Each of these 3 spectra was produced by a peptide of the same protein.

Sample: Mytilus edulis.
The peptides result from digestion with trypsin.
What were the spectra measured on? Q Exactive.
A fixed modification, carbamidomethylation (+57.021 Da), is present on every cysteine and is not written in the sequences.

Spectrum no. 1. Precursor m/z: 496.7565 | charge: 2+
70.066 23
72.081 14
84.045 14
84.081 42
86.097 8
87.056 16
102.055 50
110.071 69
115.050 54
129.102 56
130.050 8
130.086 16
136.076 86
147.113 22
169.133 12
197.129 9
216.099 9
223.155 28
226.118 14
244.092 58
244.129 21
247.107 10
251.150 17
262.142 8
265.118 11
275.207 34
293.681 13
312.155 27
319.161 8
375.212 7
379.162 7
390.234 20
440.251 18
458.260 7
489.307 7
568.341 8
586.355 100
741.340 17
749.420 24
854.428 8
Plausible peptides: {"GGEYPVDKK": "99%"}
Interpreted peaks: y1+ = 147.11, y2+ = 275.21, y3+ = 390.23, y4+ = 489.31, y5+ = 586.36, y5++ = 293.68, y6+ = 749.42, y6++ = 375.21, b2+ = 115.05, b3+ = 244.09, y1-H2O+ = 129.10, y1-NH3+ = 130.09, y5-H2O+ = 568.34, a2+ = 87.06, a3+ = 216.10, internal PV-CO = 169.13, internal PV = 197.13, internal DK = 244.13, internal PVD = 312.16, internal PVDK = 440.25, immonium P = 70.07, immonium V = 72.08, immonium E-H2O = 84.05, immonium K-NH3 = 84.08, immonium E = 102.06, immonium Y = 136.08

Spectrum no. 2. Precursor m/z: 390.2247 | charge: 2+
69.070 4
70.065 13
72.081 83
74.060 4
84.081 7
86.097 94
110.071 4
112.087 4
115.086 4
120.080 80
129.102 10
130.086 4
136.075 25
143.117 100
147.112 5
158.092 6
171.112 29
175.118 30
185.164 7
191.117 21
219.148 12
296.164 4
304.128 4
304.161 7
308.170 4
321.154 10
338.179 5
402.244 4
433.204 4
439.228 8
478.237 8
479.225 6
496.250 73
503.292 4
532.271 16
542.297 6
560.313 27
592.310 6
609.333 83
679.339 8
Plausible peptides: {"AVIGTYR": "99%"}
Interpreted peaks: y1+ = 175.12, y2+ = 338.18, y3+ = 439.23, y4+ = 496.25, y5+ = 609.33, b2+ = 171.11, y1-NH3+ = 158.09, y2-NH3+ = 321.15, y4-H2O+ = 478.24, y4-NH3+ = 479.23, y5-NH3+ = 592.31, y5-H2O++ = 296.16, a2+ = 143.12, immonium V = 72.08, immonium T = 74.06, immonium L/I = 86.10, immonium R-NH3 = 112.09, immonium Y = 136.08

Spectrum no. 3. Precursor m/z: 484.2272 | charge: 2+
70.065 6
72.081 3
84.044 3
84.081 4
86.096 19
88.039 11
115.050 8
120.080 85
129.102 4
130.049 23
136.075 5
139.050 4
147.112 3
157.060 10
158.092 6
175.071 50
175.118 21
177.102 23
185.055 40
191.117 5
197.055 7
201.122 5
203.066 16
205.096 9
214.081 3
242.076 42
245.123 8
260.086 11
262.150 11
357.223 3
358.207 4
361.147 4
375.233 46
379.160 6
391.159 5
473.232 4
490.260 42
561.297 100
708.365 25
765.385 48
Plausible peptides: {"DSGFADLSR": "99%"}
Interpreted peaks: y1+ = 175.12, y2+ = 262.15, y3+ = 375.23, y4+ = 490.26, y5+ = 561.30, y6+ = 708.37, y7+ = 765.39, b2+ = 203.07, b3+ = 260.09, y1-NH3+ = 158.09, y2-NH3+ = 245.12, y3-H2O+ = 357.22, y3-NH3+ = 358.21, y4-NH3+ = 473.23, b2-H2O+ = 185.06, b3-H2O+ = 242.08, a1+ = 88.04, a2+ = 175.07, internal GF-CO = 177.10, internal LS = 201.12, internal GF = 205.10, internal GFAD = 391.16, immonium L/I = 86.10, immonium F = 120.08

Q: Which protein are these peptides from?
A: Ig-like domain-containing protein (MEDL_46738, A0A8S3TW36).

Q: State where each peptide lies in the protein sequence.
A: AVIGTYR (526-532), GGEYPVDKK (596-604), DSGFADLSR (618-626).

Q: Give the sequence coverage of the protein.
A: covered=25; length=685 residues; coverage=4%